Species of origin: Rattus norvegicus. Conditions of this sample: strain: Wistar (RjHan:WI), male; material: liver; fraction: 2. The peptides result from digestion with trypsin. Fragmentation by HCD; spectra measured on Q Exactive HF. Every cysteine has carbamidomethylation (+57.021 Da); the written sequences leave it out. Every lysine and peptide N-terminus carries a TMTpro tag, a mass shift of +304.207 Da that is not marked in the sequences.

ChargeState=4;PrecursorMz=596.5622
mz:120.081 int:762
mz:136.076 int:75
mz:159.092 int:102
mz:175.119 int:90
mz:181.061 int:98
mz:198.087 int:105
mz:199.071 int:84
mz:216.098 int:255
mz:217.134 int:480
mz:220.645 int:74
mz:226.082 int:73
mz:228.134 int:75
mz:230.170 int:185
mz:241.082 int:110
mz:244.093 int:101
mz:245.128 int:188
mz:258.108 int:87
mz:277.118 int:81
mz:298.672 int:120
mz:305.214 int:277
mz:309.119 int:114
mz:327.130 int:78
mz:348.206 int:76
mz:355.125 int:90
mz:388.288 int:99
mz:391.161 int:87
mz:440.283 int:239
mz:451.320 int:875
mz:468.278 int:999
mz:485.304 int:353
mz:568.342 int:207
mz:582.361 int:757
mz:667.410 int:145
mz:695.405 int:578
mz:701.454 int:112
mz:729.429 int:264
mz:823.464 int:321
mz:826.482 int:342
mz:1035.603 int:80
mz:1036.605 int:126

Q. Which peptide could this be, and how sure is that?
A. YQVQSQENFEPFMK
Assignment confidence: 0.99
Alternatives: nothing close

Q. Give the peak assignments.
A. y1 451.320; y2 582.361; y3 729.429; y4 826.482; b1 468.278; b3 695.405; b4 823.464; a1 440.283; a2 568.342; a3 667.410; int(QS-18) 198.087; int(QS) 216.098; int(PF-28) 217.134; int(EN-18) 226.082; int(QV) 228.134; int(EN) 244.093; int(PF) 245.128; int(QE) 258.108; int(FE) 277.118; int(ENF) 391.161; F immonium 120.081; Y immonium 136.076; intact tag 305.214

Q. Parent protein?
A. Fatty acid-binding protein, liver (Fabp1, P02692), residues 7 to 20.

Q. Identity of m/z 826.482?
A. m/z 826.482 is labelled y4, which refers to the last 4 residues (PFMK), charge 1+.

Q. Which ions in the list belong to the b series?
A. b1, b3 and b4.